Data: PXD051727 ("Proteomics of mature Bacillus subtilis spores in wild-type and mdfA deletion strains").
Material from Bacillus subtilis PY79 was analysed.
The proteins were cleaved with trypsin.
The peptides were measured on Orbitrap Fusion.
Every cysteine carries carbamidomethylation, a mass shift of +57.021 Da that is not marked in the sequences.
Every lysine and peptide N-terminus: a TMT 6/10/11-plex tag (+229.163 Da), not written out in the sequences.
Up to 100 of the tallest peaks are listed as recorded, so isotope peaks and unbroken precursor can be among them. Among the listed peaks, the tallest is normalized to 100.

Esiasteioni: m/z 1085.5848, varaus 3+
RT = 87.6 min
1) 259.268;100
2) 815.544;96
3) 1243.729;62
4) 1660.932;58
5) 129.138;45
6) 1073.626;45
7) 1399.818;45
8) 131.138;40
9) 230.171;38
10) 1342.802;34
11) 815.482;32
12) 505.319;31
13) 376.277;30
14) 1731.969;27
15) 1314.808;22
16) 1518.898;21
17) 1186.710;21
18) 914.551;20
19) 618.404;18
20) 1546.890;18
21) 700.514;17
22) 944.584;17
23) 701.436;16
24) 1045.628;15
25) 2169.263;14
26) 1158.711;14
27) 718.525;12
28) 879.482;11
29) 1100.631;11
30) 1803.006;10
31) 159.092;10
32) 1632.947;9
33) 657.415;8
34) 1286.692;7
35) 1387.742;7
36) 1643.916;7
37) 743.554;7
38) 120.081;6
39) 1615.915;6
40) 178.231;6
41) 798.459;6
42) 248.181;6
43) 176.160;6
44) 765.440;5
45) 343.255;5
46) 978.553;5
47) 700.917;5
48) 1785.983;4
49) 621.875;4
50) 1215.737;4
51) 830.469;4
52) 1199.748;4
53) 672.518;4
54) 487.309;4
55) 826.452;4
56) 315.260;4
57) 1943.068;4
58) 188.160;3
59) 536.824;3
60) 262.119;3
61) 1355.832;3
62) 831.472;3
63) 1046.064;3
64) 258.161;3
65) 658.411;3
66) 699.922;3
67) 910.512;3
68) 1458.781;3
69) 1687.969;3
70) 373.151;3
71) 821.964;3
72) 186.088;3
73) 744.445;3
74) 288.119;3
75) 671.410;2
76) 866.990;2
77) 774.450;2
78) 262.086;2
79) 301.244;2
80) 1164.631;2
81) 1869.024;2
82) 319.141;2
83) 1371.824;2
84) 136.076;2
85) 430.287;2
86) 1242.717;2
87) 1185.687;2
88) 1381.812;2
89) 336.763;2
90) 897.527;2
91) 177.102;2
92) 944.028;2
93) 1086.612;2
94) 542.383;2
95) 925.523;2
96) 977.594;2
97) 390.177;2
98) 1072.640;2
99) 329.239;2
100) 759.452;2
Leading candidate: LKN(deam)EEIGVGFNAATGEWVNM(ox)IEK at M+1
Probability: 0.90
Mods: deamidation on N3 and oxidation on M20
Explained intensity: 78%
Backbone bonds with an ion: 20 of 22
Neutral mass: 3253.733 Da (M+1 peak)
Labelled peaks: 120.081 imm F | 129.138 tag reporter | 131.138 tag reporter | 159.092 imm W | 186.088 internal-NA | 230.171 whole tag | 262.086 internal-NM(ox) | 262.119 internal-FN | 288.119 internal-TGE | 315.260 a1 | 319.141 internal-GFN | 343.255 b1 | 373.151 internal-GEW | 376.277 y1 | 390.177 internal-GFNA | 487.309 y2-H2O | 505.319 y2 | 618.404 y3 | 672.518 a2 | 700.514 b2 | 701.436 y4-CH4SO | 765.440 y4 | 815.482 y5-CH4SO | 815.544 b3 | 821.964 b11-H2O^2+ | 879.482 y5 | 914.551 y6-CH4SO | 944.028 b14-NH3^2+ | 944.584 b4 | 978.553 y6 | 1045.628 a5 | 1073.626 b5 | 1100.631 y7-CH4SO | 1158.711 a6 | 1164.631 y7 | 1186.710 b6 | 1215.737 a7 | 1243.729 b7 | 1286.692 y9-CH4SO | 1314.808 a8 | 1342.802 b8 | 1371.824 a9 | 1381.812 b9-H2O | 1387.742 y10-CH4SO | 1399.818 b9 | 1458.781 y11-CH4SO | 1518.898 a10 | 1546.890 b10 | 1632.947 a11 | 1643.916 b11-NH3 | 1660.932 b11 | 1731.969 b12 | 1785.983 b13-NH3 | 1803.006 b13 | 1943.068 b15-H2O